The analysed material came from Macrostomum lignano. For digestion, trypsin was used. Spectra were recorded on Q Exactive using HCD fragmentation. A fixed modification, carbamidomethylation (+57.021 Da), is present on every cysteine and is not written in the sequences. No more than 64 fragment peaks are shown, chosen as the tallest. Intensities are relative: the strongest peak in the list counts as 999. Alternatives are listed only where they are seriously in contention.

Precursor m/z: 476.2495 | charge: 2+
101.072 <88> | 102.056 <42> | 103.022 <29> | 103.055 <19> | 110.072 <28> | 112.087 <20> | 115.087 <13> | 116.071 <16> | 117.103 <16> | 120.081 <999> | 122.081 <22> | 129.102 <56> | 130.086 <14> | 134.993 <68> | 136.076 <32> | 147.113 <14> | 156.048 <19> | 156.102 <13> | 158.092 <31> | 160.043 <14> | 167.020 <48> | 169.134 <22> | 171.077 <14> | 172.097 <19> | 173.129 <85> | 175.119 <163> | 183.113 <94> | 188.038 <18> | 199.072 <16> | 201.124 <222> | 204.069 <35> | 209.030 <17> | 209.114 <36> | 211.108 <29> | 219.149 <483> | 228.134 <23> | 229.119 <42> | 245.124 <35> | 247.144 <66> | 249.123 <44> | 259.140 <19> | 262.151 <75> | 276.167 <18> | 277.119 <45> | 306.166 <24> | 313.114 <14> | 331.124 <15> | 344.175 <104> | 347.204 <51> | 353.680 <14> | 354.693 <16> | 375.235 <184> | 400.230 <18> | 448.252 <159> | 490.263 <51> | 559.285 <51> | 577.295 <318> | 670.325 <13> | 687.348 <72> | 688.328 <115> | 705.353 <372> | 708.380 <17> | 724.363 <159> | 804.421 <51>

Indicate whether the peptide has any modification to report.
Modifications to report: none.

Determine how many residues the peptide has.
Length: 8 residues.

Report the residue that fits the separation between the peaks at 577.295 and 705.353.
The gap equals 128.058 and corresponds to glutamine (Q), which has a residue mass of 128.059.

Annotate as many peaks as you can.
y1 +R (175.119), y2 +S (262.151), y3 +L (375.235), y4 +D (490.263), y5 +S (577.295), y6 +Q (705.353), y7 +V (804.421), b2 +FV (247.144), y1-NH3 (158.092), y2-NH3 (245.124), y5-H2O (559.285), y6-H2O (687.348), y6-NH3 (688.328), y6-H2O^2 (344.175), a2 (219.149), a3 (347.204), int(LS-CO) (173.129), int(LS-H2O) (183.113), int(LS) (201.124), int(VQ) (228.134), int(DL) (229.119), int(QSD-H2O) (313.114), int(QSD) (331.124), Q immonium (101.072), R-NH3 immonium (112.087), F immonium (120.081)

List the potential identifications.
FVQSDLSR, probability 99%